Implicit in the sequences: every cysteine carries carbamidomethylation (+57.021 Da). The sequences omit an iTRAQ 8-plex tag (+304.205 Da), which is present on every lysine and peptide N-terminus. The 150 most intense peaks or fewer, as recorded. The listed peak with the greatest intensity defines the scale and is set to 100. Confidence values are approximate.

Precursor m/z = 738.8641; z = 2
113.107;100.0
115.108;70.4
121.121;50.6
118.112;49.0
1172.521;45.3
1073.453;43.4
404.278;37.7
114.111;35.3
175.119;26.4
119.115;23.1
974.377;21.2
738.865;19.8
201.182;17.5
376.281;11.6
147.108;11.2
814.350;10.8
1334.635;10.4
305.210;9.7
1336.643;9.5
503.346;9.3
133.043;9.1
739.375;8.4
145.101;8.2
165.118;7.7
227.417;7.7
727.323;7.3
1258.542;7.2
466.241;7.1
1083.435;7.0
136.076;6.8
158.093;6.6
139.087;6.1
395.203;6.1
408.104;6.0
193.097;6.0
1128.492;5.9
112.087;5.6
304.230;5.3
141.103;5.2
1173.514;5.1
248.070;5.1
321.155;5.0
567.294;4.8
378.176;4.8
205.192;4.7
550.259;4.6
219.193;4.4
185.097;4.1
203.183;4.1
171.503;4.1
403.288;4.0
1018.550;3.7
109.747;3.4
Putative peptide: VVCSCTAGYR (prob. 99%)
Molecular formula: C54[13C]7H101N18[15N]O19S2 | Precursor mass error: -2.1 ppm | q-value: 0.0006 | Residues the ladder does not order: G8-Y9
Peak identities:
mz,ion
112.087,R-17 immonium
113.107,reporter
114.111,reporter
115.108,reporter
118.112,reporter
119.115,reporter
121.121,reporter
133.043,C(cam) immonium
136.076,Y immonium
158.093,y1-17
175.119,y1
248.070,CS internal
305.210,whole tag
321.155,y2-17
376.281,a1
378.176,y3-17
395.203,y3
404.278,b1
466.241,y4
503.346,b2
550.259,y5-17
567.294,y5
727.323,y6
738.865,precursor(2+)
814.350,y7
974.377,y8
1073.453,y9

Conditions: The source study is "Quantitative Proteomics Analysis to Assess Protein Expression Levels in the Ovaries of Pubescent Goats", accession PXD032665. Sampled organism(s): Capra hircus. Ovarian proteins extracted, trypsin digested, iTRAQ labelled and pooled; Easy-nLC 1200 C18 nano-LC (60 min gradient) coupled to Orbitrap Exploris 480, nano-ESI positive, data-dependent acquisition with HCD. Recorded for this sample: strain: Anhui white goat; material: ovary; itraq mix: prepubertal and pubertal ovaries. Proteolysis was carried out with trypsin.